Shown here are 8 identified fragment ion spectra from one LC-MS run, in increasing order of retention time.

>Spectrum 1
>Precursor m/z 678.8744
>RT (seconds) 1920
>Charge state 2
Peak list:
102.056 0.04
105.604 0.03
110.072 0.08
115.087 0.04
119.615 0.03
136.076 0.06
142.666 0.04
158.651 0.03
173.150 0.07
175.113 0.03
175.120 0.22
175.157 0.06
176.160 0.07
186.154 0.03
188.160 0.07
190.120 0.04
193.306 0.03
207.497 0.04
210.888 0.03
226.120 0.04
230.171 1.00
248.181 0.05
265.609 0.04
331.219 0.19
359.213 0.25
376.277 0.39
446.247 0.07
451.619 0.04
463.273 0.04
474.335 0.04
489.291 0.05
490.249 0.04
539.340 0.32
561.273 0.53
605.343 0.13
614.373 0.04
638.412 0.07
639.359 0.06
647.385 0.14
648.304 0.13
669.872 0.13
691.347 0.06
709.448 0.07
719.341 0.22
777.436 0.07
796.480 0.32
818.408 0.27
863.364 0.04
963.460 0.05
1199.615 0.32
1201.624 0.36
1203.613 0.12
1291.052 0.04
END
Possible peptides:
#1 [TMT6plex]-ESDSAVYK[TMT6plex], firm
Fragment ions:
  102.056 imm. E
  136.076 imm. Y
  230.171 tag ion
  331.219 a1
  359.213 b1
  376.277 y1
  446.247 b2
  539.340 y2
  561.273 b3
  638.412 y3
  648.304 b4
  669.872 parent-H2O^2
  691.347 a5
  709.448 y4
  719.341 b5
  796.480 y5
  818.408 b6
  963.460 b7-H2O

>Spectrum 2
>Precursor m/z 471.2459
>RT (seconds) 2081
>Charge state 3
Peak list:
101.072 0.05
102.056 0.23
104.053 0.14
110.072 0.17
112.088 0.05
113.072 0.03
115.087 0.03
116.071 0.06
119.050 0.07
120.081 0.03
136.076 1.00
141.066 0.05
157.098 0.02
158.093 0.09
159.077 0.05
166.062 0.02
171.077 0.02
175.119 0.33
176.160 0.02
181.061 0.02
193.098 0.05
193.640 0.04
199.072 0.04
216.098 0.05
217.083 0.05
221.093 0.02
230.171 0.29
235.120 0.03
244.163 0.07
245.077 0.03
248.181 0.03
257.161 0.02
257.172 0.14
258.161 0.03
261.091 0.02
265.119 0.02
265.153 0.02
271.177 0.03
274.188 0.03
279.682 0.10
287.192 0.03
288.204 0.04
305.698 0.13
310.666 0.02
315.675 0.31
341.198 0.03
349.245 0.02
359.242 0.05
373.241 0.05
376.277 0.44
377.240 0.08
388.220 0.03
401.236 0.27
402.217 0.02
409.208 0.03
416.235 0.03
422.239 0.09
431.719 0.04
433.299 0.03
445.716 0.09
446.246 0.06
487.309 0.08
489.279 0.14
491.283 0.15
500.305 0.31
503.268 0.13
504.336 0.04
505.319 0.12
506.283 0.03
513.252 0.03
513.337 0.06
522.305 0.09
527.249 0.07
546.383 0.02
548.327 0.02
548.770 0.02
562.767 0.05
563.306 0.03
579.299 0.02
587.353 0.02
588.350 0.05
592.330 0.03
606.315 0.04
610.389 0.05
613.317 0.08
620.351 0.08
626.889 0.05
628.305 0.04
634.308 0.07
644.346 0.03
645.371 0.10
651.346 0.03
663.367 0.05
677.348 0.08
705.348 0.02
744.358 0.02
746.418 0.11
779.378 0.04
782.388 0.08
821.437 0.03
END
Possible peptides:
#1 [TMT6plex]-REDMEYALR, firm
Fragment ions:
  102.056 imm. E
  104.053 imm. M
  112.088 imm. R-NH3
  136.076 imm. Y
  158.093 y1-NH3
  175.119 y1
  193.640 b1^2
  230.171 tag ion
  258.161 b2^2
  271.177 y2-NH3
  288.204 y2
  315.675 b3^2
  359.242 y3
  445.716 b5^2
  522.305 y4
  527.249 b6^2
  562.767 b7^2
  613.317 b3-NH3
  651.346 y5
  744.358 b4-NH3
  782.388 y6
Looks chimeric with: [TMT6plex]-GNVYTGVSQVR (3+), giving y2 274.188, b2 401.236, y4 489.279, b3 500.305, y5 588.350, y6 645.371, b4 663.367, y7 746.418, b6 821.437

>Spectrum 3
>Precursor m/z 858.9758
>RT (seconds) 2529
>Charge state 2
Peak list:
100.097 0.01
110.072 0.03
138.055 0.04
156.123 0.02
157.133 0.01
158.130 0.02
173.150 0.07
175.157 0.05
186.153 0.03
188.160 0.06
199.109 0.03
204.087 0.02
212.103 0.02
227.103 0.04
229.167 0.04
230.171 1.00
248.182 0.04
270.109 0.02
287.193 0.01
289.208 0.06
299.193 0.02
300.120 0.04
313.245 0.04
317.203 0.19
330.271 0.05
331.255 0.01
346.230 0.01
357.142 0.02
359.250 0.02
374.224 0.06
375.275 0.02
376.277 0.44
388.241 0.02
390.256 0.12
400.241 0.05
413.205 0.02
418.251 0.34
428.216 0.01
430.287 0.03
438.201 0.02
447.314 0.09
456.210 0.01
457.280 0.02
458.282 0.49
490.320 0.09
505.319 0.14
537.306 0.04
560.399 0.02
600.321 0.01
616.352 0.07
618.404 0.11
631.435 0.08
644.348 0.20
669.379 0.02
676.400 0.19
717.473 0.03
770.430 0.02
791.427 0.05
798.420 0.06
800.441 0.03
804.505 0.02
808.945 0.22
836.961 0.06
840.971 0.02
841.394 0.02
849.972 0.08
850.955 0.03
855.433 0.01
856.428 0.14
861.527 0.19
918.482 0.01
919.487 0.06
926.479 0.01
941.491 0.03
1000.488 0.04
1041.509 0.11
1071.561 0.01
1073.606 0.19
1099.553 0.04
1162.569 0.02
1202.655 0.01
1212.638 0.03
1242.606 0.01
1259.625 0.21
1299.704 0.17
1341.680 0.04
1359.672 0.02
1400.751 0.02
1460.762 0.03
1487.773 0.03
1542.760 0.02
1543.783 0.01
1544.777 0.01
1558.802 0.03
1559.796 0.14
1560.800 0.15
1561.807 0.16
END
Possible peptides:
#1 [TMT6plex]-STPEPDGSVIEK[TMT6plex], firm
Fragment ions:
  230.171 tag ion
  270.109 PDG internal
  289.208 a1
  317.203 b1
  357.142 PDGS internal
  359.250 y1-NH3
  376.277 y1
  390.256 a2
  400.241 b2-H2O
  418.251 b2
  456.210 PDGSV internal
  505.319 y2
  537.306 y8^2
  616.352 a4
  618.404 y3
  644.348 b4
  717.473 y4
  804.505 y5
  849.972 parent-H2O^2
  856.428 b6
  861.527 y6
  1000.488 b8
  1071.561 a9
  1073.606 y8
  1099.553 b9
  1202.655 y9
  1212.638 b10
  1299.704 y10
  1341.680 b11
  1400.751 y11

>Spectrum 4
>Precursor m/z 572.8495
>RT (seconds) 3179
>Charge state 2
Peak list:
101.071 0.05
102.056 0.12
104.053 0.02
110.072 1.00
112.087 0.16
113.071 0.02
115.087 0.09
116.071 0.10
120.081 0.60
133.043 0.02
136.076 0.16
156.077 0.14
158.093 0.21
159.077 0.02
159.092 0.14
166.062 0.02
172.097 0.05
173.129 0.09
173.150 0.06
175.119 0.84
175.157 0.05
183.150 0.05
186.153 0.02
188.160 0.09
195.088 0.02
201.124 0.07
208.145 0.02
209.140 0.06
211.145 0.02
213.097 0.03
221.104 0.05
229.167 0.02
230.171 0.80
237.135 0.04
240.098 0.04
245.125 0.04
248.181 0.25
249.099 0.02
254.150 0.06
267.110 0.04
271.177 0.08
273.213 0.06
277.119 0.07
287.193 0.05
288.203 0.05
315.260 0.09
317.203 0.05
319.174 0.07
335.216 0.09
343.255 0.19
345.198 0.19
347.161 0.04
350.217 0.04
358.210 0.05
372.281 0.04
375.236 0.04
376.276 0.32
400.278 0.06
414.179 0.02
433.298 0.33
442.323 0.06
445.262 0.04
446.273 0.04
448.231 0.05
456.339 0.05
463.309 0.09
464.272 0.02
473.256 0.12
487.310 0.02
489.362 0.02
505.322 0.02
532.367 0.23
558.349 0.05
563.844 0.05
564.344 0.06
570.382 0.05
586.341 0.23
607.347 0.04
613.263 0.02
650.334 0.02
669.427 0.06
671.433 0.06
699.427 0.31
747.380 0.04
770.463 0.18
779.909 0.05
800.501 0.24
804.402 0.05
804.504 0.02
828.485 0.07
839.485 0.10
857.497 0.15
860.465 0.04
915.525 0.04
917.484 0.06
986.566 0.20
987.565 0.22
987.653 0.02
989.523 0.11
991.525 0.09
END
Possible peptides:
#1 [TMT6plex]-DQLLASIR, firm
Fragment ions:
  101.071 imm. Q
  112.087 imm. R-NH3
  158.093 y1-NH3
  175.119 y1
  230.171 tag ion
  271.177 y2-NH3
  288.203 y2
  317.203 a1
  345.198 b1
  358.210 y3-NH3
  375.236 y3
  445.262 a2
  446.273 y4
  473.256 b2
  558.349 a3
  563.844 parent-H2O^2
  564.344 parent-H2O^2 isotope
  586.341 b3
  671.433 a4
  699.427 b4
  770.463 b5
  800.501 y7
  839.485 b6-H2O
  857.497 b6

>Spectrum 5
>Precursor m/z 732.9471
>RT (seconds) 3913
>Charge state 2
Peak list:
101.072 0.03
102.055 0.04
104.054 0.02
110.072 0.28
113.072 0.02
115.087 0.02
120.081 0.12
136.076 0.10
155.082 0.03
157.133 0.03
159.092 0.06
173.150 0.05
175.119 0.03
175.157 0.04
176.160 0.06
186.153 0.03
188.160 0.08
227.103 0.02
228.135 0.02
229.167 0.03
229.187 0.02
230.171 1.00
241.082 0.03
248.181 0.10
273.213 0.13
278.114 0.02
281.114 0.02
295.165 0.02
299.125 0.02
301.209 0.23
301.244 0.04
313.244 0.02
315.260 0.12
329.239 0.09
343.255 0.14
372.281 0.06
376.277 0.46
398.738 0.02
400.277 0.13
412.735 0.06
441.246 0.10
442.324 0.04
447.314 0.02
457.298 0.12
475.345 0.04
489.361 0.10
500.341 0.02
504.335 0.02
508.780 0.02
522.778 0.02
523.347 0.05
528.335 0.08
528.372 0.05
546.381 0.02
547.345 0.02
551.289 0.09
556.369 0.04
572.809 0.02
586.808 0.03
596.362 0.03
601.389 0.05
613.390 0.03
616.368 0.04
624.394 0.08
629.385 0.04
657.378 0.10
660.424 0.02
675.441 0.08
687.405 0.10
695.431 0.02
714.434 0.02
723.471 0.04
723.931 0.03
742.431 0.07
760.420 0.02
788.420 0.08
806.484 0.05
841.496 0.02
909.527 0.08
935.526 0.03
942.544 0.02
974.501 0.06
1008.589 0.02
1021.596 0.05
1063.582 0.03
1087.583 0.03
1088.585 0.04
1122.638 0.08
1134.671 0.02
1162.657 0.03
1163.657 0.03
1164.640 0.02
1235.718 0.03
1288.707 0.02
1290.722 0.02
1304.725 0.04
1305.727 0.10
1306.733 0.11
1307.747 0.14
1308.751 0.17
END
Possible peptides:
#1 [TMT6plex]-INVGEVTFK[TMT6plex], firm
Fragment ions:
  102.055 imm. E
  120.081 imm. F
  230.171 tag ion
  315.260 a1
  343.255 b1
  376.277 y1
  457.298 b2
  523.347 y2
  528.372 a3
  556.369 b3
  596.362 b4-NH3
  613.390 b4
  624.394 y3
  714.434 a5
  742.431 b5
  841.496 b6
  909.527 y6
  942.544 b7
  1008.589 y7
  1122.638 y8
Looks chimeric with: [TMT6plex]-AVQEMWLK[TMT6plex] (2+), giving b2 400.277, y2 489.361, b3 528.335, b4 657.378, y3 675.441, b5 788.420, y4 806.484, y5 935.526, b6 974.501, y6 1063.582, b7 1087.583, y7 1162.657

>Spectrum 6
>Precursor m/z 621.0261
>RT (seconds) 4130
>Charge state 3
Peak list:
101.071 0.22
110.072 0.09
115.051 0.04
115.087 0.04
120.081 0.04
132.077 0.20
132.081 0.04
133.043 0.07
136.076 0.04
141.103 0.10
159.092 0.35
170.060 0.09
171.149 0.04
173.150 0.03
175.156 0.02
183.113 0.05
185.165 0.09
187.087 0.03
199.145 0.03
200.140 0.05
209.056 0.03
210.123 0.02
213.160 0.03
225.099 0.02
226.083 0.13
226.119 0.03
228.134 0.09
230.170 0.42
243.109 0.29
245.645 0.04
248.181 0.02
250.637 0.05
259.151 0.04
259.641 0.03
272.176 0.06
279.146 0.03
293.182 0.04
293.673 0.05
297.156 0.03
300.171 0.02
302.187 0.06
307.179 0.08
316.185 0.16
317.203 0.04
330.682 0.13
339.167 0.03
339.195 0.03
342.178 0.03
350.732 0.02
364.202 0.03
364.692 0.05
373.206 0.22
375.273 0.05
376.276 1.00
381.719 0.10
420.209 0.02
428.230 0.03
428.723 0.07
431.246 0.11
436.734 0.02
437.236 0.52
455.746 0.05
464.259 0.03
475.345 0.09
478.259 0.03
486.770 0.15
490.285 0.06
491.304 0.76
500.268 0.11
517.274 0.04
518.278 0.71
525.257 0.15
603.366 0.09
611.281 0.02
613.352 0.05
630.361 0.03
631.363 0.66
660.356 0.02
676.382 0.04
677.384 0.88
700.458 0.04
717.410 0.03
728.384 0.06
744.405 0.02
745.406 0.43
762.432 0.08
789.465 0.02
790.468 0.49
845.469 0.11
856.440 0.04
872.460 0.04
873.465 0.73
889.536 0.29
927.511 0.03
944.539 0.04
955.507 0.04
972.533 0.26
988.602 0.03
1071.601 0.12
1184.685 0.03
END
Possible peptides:
#1 [TMT6plex]-SNSLNQVVLWDK[TMT6plex], firm
Fragment ions:
  101.071 imm. Q
  159.092 imm. W
  171.149 VV-CO internal
  185.165 VL-CO internal
  199.145 VV internal
  200.140 LN-CO internal
  213.160 VL internal
  228.134 LN internal
  230.170 tag ion
  243.109 NQ internal
  272.176 LW-CO internal
  300.171 LW internal
  317.203 b1
  330.682 y3-NH3^2
  339.195 y3^2
  342.178 NQV internal
  376.276 y1
  431.246 b2
  490.285 a3
  491.304 y2
  500.268 b3-H2O
  518.278 b3
  603.366 a4
  613.352 b4-H2O
  631.363 b4
  660.356 y3-NH3
  677.384 y3
  717.410 a5
  728.384 b5-NH3
  745.406 b5
  790.468 y4
  845.469 a6
  856.440 b6-NH3
  873.465 b6
  889.536 y5
  944.539 a7
  955.507 b7-NH3
  972.533 b7
  988.602 y6
  1071.601 b8
  1184.685 b9

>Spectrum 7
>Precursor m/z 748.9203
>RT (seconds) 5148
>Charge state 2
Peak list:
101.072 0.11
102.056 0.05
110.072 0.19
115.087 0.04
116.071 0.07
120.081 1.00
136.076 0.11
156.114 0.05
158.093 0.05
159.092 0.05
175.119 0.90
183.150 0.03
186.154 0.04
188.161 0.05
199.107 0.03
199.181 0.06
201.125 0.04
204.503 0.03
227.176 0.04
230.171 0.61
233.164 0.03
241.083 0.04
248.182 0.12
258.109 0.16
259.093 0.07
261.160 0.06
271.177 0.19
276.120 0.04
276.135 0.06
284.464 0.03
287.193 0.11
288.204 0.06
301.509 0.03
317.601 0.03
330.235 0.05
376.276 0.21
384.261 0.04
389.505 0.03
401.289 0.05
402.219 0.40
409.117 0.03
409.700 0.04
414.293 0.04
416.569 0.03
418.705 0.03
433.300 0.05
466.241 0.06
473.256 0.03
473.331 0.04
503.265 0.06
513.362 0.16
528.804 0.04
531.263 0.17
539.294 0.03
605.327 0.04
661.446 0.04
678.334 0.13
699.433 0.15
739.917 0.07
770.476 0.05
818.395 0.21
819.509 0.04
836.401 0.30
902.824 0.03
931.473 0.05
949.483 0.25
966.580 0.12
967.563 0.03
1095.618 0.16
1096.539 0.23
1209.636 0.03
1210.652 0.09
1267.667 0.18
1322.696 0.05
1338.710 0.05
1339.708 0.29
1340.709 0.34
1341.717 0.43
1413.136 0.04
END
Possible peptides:
#1 [TMT6plex]-GDEFASIFLIR, firm
Fragment ions:
  102.056 imm. E
  120.081 imm. F
  158.093 y1-NH3
  175.119 y1
  199.181 LI-CO internal
  201.125 SI internal
  227.176 LI internal
  230.171 tag ion
  233.164 IF-CO internal
  261.160 IF internal
  271.177 y2-NH3
  287.193 b1
  288.204 y2
  384.261 y3-NH3
  401.289 y3
  402.219 b2
  503.265 a3
  531.263 b3
  661.446 y5
  678.334 b4
  739.917 parent-H2O^2
  818.395 b6-H2O
  819.509 y7
  836.401 b6
  931.473 b7-H2O
  949.483 b7
  966.580 y8
  1095.618 y9
  1096.539 b8
  1209.636 b9
  1210.652 y10

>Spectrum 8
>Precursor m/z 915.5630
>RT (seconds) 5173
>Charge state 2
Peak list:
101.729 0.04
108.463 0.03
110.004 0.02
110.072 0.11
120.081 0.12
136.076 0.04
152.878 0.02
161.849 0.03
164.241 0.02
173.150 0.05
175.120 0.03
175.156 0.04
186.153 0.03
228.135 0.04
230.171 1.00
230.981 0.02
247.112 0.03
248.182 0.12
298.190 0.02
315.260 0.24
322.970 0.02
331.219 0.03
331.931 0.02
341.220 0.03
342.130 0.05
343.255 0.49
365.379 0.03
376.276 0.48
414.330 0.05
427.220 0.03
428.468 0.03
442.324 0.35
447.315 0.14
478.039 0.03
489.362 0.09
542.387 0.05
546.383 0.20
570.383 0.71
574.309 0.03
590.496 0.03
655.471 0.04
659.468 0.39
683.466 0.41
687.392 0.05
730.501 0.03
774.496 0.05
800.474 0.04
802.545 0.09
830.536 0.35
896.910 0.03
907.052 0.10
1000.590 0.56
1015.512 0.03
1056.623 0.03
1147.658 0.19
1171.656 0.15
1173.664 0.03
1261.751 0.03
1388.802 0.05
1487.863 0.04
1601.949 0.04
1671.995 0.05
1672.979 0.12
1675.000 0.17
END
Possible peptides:
#1 [TMT6plex]-LVQLFPEDIGLK[TMT6plex], firm
Fragment ions:
  120.081 imm. F
  228.135 VQ internal
  230.171 tag ion
  315.260 a1
  341.220 VQL internal
  342.130 PED internal
  343.255 b1
  376.276 y1
  414.330 a2
  442.324 b2
  489.362 y2
  542.387 a3
  546.383 y3
  570.383 b3
  655.471 a4
  659.468 y4
  683.466 b4
  774.496 y5
  802.545 a5
  830.536 b5
  907.052 parent-NH3^2
  1000.590 y7
  1056.623 b7
  1147.658 y8
  1171.656 b8
  1388.802 y10
  1487.863 y11

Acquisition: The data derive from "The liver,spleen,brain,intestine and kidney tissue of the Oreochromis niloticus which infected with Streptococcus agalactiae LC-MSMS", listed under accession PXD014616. Sample organism: Oreochromis niloticus niloticus. Nile tilapia were infected with a virulent Streptococcus agalactiae strain (HN016) or its attenuated passage-derived strain (YM001), alongside uninfected controls, to study how the pathogen causes acute meningitis. Host tissues were analysed by TMT-labelled quantitative proteomics with high-pH peptide fractionation. Conditions of this sample: fraction: 5. Peptides were produced with trypsin as the protease. Note that the data were acquired on Q Exactive with HCD fragmentation.